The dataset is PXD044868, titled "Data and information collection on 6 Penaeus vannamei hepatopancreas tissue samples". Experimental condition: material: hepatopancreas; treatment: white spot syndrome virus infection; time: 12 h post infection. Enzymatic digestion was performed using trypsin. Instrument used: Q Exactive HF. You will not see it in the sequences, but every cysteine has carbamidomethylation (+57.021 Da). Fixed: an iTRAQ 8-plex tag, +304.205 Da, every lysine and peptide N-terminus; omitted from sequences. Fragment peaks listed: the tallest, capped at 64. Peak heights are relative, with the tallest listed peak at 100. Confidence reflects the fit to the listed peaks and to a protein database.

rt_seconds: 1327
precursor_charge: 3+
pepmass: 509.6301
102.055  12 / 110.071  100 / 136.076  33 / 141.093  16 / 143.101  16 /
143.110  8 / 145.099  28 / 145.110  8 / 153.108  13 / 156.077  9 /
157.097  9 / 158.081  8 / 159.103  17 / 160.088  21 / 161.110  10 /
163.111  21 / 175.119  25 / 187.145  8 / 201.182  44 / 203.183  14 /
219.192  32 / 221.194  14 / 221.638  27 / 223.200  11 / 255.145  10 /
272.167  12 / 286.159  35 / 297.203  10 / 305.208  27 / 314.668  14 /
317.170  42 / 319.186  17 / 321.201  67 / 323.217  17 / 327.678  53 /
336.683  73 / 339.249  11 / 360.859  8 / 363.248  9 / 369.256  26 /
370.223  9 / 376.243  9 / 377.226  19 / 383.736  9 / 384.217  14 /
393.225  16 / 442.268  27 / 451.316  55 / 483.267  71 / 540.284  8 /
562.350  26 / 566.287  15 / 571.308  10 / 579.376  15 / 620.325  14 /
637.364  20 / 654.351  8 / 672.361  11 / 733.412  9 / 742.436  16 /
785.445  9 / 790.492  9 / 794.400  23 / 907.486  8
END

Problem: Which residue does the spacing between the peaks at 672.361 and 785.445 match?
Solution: The difference is 113.084, which corresponds to leucine or isoleucine (L/I), residue mass 113.084.

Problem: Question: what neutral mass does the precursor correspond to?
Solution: Using (m/z − 1.00728) × 3, the mass is 1525.868 Da.

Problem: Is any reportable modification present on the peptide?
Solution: None.

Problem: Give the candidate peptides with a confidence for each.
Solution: HETLYQK (confidence 95%)

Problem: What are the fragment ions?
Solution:
102.055,immonium E
110.071,immonium H
136.076,immonium Y
221.638,b1(2+)
286.159,b2(2+)
305.208,cleaved tag
327.678,b3-H2O(2+)
336.683,b3(2+)
384.217,b4-H2O(2+)
393.225,b4(2+)
442.268,b1
451.316,y1
562.350,y2-NH3
571.308,b2
579.376,y2
654.351,b3-H2O
672.361,b3
742.436,y3
785.445,b4

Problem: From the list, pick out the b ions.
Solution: b1, b2, b3 and b4.